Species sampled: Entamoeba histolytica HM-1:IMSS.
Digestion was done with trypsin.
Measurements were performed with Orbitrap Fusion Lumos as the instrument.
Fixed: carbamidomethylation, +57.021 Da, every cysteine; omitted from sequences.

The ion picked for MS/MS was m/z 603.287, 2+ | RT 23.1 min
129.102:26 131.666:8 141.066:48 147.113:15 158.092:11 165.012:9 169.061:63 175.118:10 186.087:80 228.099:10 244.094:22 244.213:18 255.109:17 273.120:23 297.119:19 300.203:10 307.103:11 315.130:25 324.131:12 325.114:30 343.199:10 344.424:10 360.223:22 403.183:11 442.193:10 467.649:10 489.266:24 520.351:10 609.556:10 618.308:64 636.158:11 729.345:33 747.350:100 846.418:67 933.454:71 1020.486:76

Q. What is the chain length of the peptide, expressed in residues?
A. 11 residues in total.

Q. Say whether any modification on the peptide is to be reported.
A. Negative.

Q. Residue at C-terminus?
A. Residue: lysine (K).

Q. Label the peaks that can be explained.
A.
747.35: y6
186.09: b2
1020.49: y9
933.45: y8
846.42: y7
618.31: y5
169.06: b2-NH3
729.35: y6-H2O
129.10: y1-H2O
489.27: y4
273.12: b3
244.09: int EN
360.22: y3
255.11: b3-H2O
147.11: y1
403.18: int SSVE
158.09: a2
442.19: b5-NH3
343.20: y3-NH3

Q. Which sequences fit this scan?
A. ANSSVEEENVK
Reliability: 99%

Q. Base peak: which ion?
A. The peak at m/z 747.350 belongs to y6, i.e. the last 6 residues (EEENVK), charge 1+.